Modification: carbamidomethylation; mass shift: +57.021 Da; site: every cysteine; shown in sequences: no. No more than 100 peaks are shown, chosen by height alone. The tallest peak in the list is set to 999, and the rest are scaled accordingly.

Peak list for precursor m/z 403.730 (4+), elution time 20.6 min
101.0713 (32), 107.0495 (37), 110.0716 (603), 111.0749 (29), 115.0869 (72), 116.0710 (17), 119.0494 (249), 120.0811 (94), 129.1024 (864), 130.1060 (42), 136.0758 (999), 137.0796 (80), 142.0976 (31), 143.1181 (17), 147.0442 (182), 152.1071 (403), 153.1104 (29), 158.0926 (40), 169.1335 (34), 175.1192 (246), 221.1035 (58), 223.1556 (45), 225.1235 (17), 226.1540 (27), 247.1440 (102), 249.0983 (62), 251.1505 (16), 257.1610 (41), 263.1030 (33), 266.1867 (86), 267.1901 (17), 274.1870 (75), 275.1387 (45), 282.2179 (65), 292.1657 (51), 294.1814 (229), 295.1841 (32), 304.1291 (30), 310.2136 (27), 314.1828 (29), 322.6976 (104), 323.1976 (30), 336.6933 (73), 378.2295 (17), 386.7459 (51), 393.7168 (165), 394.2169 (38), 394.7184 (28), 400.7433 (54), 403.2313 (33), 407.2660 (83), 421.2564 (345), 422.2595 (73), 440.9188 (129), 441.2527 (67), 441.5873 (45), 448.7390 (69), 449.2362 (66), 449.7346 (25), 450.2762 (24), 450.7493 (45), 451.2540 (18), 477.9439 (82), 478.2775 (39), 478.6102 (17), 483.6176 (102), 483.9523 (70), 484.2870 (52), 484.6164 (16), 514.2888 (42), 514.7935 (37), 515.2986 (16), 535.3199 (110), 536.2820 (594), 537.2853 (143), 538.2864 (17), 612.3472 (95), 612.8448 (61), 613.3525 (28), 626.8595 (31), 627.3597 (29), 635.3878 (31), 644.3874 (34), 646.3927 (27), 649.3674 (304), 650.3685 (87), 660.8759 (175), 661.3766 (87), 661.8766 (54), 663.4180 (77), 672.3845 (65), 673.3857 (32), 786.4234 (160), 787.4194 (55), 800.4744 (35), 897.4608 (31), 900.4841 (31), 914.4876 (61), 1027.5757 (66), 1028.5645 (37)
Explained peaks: 175.12 = y1, 274.19 = y2, 421.26 = y3, 536.28 = y4, 649.37 = y5, 786.42 = y6, 393.72 = y6 2+, 914.49 = y7, 1027.58 = y8, 514.29 = y8 2+, 612.35 = y9 2+, 660.88 = y10 2+, 440.92 = y10 3+, 483.62 = y11 3+, 292.17 = b2, 158.09 = y1-NH3, 257.16 = y2-NH3, 897.46 = y7-NH3, 448.74 = y7-H2O 2+, 275.14 = b2-NH3, 223.16 = int HI-CO, 226.15 = int KP, 247.14 = int FV, 251.15 = int HI, 263.10 = int DF, 266.19 = int PK[Crotonyl]-CO, 282.22 = int K[Crotonyl]L-CO, 294.18 = int PK[Crotonyl], 310.21 = int K[Crotonyl]L, 407.27 = int PK[Crotonyl]L, 672.38 = int PK[Crotonyl]LQH, 101.07 = Q immonium, 110.07 = H immonium, 120.08 = F immonium, 136.08 = Y immonium, 111.07 = H immonium M+1, 137.08 = Y immonium M+1, 267.19 = int PK[Crotonyl]-CO M+1, 295.18 = int PK[Crotonyl] M+1, 394.22 = y6 2+ M+1, 394.72 = y6 2+ M+2, 422.26 = y3 M+1, 441.25 = y10 3+ M+1, 441.59 = y10 3+ M+2, 449.24 = y7-H2O 2+ M+1, 449.73 = y7-H2O 2+ M+2, 483.95 = y11 3+ M+1, 484.29 = y11 3+ M+2, 514.79 = y8 2+ M+1, 515.30 = y8 2+ M+2, 537.29 = y4 M+1, 538.29 = y4 M+2, 612.84 = y9 2+ M+1, 650.37 = y5 M+1, 661.38 = y10 2+ M+1, 661.88 = y10 2+ M+2, 673.39 = int PK[Crotonyl]LQH M+1
Putative peptide: YKPK[Crotonyl]LQHIDFVR
How sure: good
Chemical formula: C77H118N20O18
Matched intensity: 66%
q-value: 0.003
Source protein: Large ribosomal subunit protein bL25 (rplY, Q8XE69)
Precursor neutral mass: 1610.891 Da

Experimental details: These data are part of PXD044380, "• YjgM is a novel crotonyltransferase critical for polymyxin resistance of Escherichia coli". Biological source: Escherichia coli. The sample: material: whole-cell protein; genotype: wild type; extract: crotonyl-lysine peptide enrichment. The proteins underwent trypsin digestion. Acquired on Q Exactive with HCD.